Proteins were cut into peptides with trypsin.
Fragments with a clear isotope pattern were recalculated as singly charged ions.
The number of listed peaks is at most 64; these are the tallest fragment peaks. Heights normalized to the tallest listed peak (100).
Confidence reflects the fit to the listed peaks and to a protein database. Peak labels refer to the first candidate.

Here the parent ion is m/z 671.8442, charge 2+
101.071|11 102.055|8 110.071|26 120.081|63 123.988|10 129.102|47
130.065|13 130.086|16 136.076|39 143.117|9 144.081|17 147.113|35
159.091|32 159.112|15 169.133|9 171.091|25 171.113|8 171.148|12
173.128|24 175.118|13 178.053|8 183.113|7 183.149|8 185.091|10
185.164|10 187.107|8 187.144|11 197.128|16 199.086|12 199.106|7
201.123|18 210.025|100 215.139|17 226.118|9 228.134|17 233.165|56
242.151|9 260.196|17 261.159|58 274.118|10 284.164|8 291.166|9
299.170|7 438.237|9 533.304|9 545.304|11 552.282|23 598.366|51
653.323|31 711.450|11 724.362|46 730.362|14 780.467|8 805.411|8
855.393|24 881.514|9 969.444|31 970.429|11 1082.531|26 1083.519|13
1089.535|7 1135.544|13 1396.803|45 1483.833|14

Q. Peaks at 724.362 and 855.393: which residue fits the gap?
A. That is a gap of 131.031, so it matches methionine (M) (residue mass 131.040).

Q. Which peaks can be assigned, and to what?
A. F immonium (120.081) | y1-H2O (129.102) | y1-NH3 (130.086) | y1 (147.113) | a2 (233.165) | b2 (261.159) | y3 (291.166) | y4 (438.237) | y6 (552.282) | y7 (653.323) | y8 (724.362) | y9 (855.393) | y10 (969.444) | y11 (1082.531)

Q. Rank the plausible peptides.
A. LFLNMATGGFGSK (confidence 0.99)